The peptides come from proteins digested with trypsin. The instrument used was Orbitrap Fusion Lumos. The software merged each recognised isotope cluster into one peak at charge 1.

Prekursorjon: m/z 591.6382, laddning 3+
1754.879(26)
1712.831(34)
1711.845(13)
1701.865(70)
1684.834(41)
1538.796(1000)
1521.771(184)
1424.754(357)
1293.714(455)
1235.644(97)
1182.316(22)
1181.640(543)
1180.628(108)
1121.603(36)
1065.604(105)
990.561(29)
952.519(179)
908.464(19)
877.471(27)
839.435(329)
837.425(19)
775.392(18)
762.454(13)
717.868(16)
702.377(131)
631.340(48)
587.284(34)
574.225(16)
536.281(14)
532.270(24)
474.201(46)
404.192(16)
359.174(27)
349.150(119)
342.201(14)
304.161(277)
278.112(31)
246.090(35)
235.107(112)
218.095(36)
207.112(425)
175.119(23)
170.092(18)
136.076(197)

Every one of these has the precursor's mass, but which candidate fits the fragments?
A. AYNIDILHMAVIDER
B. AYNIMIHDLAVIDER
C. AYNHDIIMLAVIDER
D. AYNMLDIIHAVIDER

The answer is D, AYNMLDIIHAVIDER.

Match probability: 0.99
Annotation: {"175.119": "y1", "304.161": "y2", "532.270": "y4", "631.340": "y5", "702.377": "y6", "839.435": "y7", "952.519": "y8", "1065.604": "y9", "1180.628": "y10", "1293.714": "y11", "1424.754": "y12", "1538.796": "y13", "1701.865": "y14", "235.107": "b2", "349.150": "b3", "1521.771": "y13-NH3", "1684.834": "y14-NH3", "207.112": "a2", "218.095": "int. NM-CO", "246.090": "int. NM", "278.112": "int. YN", "342.201": "int. LDI", "359.174": "int. NML", "474.201": "int. NMLD", "136.076": "immonium Y"}